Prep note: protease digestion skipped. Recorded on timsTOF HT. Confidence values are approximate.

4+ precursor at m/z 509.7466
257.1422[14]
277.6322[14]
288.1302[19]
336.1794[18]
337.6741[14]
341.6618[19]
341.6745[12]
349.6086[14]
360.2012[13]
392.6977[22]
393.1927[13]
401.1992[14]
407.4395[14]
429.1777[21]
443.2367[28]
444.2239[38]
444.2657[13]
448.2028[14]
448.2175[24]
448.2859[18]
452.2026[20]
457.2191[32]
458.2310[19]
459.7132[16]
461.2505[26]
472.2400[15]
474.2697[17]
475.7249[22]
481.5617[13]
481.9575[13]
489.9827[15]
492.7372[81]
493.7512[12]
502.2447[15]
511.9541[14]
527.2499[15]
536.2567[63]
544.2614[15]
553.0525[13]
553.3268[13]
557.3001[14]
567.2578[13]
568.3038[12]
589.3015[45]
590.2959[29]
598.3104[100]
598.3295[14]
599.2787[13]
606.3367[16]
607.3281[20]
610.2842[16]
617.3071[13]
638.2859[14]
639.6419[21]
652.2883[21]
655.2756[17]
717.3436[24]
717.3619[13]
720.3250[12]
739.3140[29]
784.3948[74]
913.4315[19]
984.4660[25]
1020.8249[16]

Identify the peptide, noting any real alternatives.
TPKFDQTFSAEWHQWK, 0.99

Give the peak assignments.
m/z 461.2505: y3
m/z 598.3104: y4
m/z 784.3948: y5
m/z 392.6977: y5^2
m/z 913.4315: y6
m/z 457.2191: y6^2
m/z 984.4660: y7
m/z 492.7372: y7^2
m/z 536.2567: y8^2
m/z 474.2697: b4
m/z 589.3015: b5
m/z 717.3619: b6
m/z 443.2367: y3-18
m/z 444.2239: y3-17
m/z 448.2175: y6-18^2
m/z 527.2499: y8-18^2
m/z 452.2026: internal-WHQ
m/z 638.2859: internal-WHQW